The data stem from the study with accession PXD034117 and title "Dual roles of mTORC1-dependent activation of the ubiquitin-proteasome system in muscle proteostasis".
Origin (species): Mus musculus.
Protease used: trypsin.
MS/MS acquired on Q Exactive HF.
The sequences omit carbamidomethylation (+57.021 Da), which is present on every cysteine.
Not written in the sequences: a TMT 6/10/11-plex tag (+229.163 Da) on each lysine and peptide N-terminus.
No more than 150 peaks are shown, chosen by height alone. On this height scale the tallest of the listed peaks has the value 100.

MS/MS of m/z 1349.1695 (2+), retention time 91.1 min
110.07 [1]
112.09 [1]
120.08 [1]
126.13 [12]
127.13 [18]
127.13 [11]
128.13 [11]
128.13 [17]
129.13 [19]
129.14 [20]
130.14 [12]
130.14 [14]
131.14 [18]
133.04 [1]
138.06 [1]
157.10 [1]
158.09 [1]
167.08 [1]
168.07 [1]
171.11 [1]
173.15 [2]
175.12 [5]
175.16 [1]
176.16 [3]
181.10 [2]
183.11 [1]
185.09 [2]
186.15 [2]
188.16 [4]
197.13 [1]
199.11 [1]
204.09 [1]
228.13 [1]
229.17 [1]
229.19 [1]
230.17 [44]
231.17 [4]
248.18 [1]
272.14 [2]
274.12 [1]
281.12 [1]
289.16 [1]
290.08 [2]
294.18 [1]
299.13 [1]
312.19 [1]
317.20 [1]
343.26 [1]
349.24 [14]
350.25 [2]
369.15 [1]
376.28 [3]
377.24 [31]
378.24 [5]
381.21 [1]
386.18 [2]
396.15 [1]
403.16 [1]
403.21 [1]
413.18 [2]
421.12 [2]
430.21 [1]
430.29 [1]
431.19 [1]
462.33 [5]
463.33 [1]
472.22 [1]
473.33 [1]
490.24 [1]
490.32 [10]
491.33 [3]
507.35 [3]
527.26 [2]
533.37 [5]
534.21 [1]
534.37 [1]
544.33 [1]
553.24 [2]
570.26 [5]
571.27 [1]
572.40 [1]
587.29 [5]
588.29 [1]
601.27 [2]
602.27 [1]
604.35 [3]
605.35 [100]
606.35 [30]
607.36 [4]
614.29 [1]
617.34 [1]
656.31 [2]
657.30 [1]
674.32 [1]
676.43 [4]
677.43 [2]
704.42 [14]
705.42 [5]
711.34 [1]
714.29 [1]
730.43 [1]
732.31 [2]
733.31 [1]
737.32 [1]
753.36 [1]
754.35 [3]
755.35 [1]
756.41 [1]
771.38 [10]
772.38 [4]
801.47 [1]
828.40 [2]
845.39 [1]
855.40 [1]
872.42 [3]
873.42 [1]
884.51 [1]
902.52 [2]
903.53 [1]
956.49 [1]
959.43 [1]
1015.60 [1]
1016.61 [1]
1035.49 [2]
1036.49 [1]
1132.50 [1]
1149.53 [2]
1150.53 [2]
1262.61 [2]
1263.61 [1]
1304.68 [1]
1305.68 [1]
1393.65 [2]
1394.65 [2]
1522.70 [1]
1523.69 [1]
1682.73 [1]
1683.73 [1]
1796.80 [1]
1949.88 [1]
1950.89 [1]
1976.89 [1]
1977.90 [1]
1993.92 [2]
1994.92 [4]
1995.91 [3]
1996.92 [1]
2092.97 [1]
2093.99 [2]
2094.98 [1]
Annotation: 175.12 [y1 +R] | 289.16 [y2 +N] | 403.21 [y3 +N] | 490.24 [y4 +S] | 587.29 [y5 +P] | 674.32 [y6 +S] | 771.38 [y7 +P] | 872.42 [y8 +T] | 1035.49 [y9 +Y] | 1149.53 [y10 +N] | 1262.61 [y11 +L] | 1393.65 [y12 +M] | 1522.70 [y13 +E] | 1682.73 [y14 +C] | 1993.92 [y17 +PTL] | 2092.97 [y18 +V] | 377.24 [b1 +F] | 490.32 [b2 +I] | 605.35 [b3 +D] | 704.42 [b4 +V] | 801.47 [b5 +P] | 902.52 [b6 +T] | 1015.60 [b7 +L] | 1304.68 [b9 +CE] | 158.09 [y1-NH3] | 272.14 [y2-NH3] | 386.18 [y3-NH3] | 472.22 [y4-H2O] | 570.26 [y5-NH3] | 656.31 [y6-H2O] | 657.30 [y6-NH3] | 753.36 [y7-H2O] | 754.35 [y7-NH3] | 855.40 [y8-NH3] | 1132.50 [y10-NH3] | 1976.89 [y17-NH3] | 884.51 [b6-H2O] | 349.24 [a1] | 462.33 [a2] | 676.43 [a4] | 157.10 [PS-CO internal] | 167.08 [PS-H2O internal] | 171.11 [PT-CO internal] | 181.10 [PT-H2O internal] | 185.09 [PS internal] | 197.13 [VP internal] | 199.11 [PT internal] | 228.13 [LN internal] | 274.12 [LC internal] | 281.12 [PSN-H2O internal] | 290.08 [CE internal] | 294.18 [PTL-H2O internal] | 299.13 [PSN internal] | 312.19 [PTL internal] | 403.16 [LCE internal] | 413.18 [PSNN internal] | 421.12 [CEM internal] | 534.21 [LCEM internal] | 601.27 [PTLCE internal] | 732.31 [PTLCEM internal] | 112.09 [Imm-R-NH3] | 120.08 [Imm-F] | 133.04 [Imm-C(cam)] | 230.17 [cleaved tag] | 126.13 [tag reporter] | 127.13 [tag reporter] | 127.13 [tag reporter] | 128.13 [tag reporter] | 128.13 [tag reporter] | 129.13 [tag reporter] | 129.14 [tag reporter] | 130.14 [tag reporter] | 130.14 [tag reporter] | 131.14 [tag reporter] | 231.17 [cleaved tag isotope] | 350.25 [a1 isotope] | 378.24 [b1 isotope] | 463.33 [a2 isotope] | 491.33 [b2 isotope] | 571.27 [y5-NH3 isotope] | 588.29 [y5 isotope] | 602.27 [PTLCE internal isotope] | 606.35 [b3 isotope] | 607.36 [b3 2nd isotope] | 677.43 [a4 isotope] | 705.42 [b4 isotope] | 733.31 [PTLCEM internal isotope] | 755.35 [y7-NH3 isotope] | 772.38 [y7 isotope] | 873.42 [y8 isotope] | 903.53 [b6 isotope] | 1016.61 [b7 isotope] | 1036.49 [y9 isotope] | 1150.53 [y10 isotope] | 1263.61 [y11 isotope] | 1305.68 [b9 isotope] | 1394.65 [y12 isotope] | 1523.69 [y13 isotope] | 1683.73 [y14 isotope] | 1977.90 [y17-NH3 isotope] | 1994.92 [y17 isotope] | 1995.91 [y17 2nd isotope] | 1996.92 [y17 3rd isotope] | 2093.99 [y18 isotope] | 2094.98 [y18 2nd isotope]
Peptide call: FIDVPTLCEMLNYTPSPSNNR (99%)
Molecular formula: C115[13C]4H186N29[15N]O37S2
Precursor mass error: +3.8 ppm
Protein: Mannose-6-phosphate isomerase (Mpi, Q924M7)
Location: 302-322
Species: Mus musculus
Observed mass: 2696.324 Da